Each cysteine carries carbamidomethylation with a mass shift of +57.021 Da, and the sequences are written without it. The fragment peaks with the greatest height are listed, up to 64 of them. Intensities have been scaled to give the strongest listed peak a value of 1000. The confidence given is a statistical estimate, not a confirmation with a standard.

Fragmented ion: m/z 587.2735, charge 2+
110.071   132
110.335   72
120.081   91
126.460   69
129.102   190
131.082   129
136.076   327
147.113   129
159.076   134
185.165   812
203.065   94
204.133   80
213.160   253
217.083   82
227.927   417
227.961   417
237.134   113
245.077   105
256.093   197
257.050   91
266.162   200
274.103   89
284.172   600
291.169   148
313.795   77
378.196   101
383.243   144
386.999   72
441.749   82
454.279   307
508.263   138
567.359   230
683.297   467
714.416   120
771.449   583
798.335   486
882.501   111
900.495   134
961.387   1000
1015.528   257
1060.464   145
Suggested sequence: LVYDSW(diox)SSGK
How sure: 0.85
PTMs: dioxidation on W6; Error: -2.1 ppm; Intensity explained: 45%; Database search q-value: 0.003; Measured neutral mass: 1172.532 Da
Marked peaks:
110.071   132 <unassigned>
110.335   72 <unassigned>
120.081   91 <unassigned>
126.460   69 <unassigned>
129.102   190 <y1-H2O>
131.082   129 <unassigned>
136.076   327 <immonium Y>
147.113   129 <y1>
159.076   134 <unassigned>
185.165   812 <a2>
203.065   94 <internal-DS>
204.133   80 <y2>
213.160   253 <b2>
217.083   82 <unassigned>
227.927   417 <unassigned>
227.961   417 <unassigned>
237.134   113 <unassigned>
245.077   105 <unassigned>
256.093   197 <unassigned>
257.050   91 <unassigned>
266.162   200 <unassigned>
274.103   89 <unassigned>
284.172   600 <unassigned>
291.169   148 <y3>
313.795   77 <unassigned>
378.196   101 <y4>
383.243   144 <unassigned>
386.999   72 <unassigned>
441.749   82 <unassigned>
454.279   307 <unassigned>
508.263   138 <unassigned>
567.359   230 <unassigned>
683.297   467 <y6>
714.416   120 <unassigned>
771.449   583 <unassigned>
798.335   486 <y7>
882.501   111 <unassigned>
900.495   134 <unassigned>
961.387   1000 <y8>
1015.528   257 <unassigned>
1060.464   145 <y9>

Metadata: Species in the dataset: Mus musculus and Heterocephalus glaber. Conditions of this sample: extract: in-gel tryptic digest. Protease for the digest: trypsin. Fragment spectra were generated by HCD and measured on Orbitrap Exploris 480.